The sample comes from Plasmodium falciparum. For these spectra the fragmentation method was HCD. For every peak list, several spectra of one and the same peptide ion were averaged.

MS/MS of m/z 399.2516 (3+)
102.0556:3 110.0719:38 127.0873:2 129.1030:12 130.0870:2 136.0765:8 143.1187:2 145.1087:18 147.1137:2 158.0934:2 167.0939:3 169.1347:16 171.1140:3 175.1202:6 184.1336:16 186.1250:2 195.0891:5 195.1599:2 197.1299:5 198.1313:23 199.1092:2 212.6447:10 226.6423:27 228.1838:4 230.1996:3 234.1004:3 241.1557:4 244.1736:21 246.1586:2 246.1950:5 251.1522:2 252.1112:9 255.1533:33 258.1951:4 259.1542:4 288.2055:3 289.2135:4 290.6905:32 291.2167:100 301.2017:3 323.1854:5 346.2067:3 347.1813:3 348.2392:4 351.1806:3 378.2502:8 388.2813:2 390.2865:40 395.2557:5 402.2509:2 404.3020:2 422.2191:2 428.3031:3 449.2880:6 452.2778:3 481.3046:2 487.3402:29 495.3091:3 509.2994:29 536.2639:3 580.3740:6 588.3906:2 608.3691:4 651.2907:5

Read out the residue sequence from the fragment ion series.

Taking the precursor at m/z 399.2516 with its charge of 3+, we get a neutral mass of 1194.733 Da.

Start at 19.018 (water plus a proton) and follow the y series from the C-terminus:
y1 291.2167: +272.1989 = K(+144.10)
y2 390.2865: +99.0698 = V
y3 487.3402: +97.0537 = P
y4 588.3906: +101.0504 = T
Step from the final y ion to the whole peptide (MH+): 607.35 = a gap of unknown composition

b series | from N-terminus | start H+ (1.007):
b1 258.1951: +257.1878 = L/I with the terminal +144.10
b2 395.2557: +137.0606 = H
b3 452.2778: +57.0221 = G
b4 509.2994: +57.0216 = G
b5 608.3691: +99.0697 = V

So the match is [iTRAQ4plex]-LHGGVTPVK[iTRAQ4plex], and its mass works out to 1194.733 Da. The steps do not tell L from I, so the letters chosen there are not shown by the ladders.

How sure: confident, 99%
Marked peaks:
- 291.2167: y1
- 390.2865: y2
- 110.0719: H immonium
- 255.1533: b4++
- 487.3402: y3
- 509.2994: b4
- 226.6423: b3++
- 198.1313: b2++
- 244.1736: y3++
- 145.1087: tag ion
- 169.1347: int. PV-CO
- 252.1112: int. HGG
- 580.3740: a5
- 195.0891: int. HG
- 395.2557: b2
- 197.1299: int. PV
- 608.3691: b5
- 258.1951: b1
- 452.2778: b3
- 167.0939: int. HG-CO
- 346.2067: b6-H2O++
- 351.1806: int. HGGV
- 230.1996: a1
- 171.1140: int. TP-CO
- 481.3046: a4
- 199.1092: int. TP
- 588.3906: y4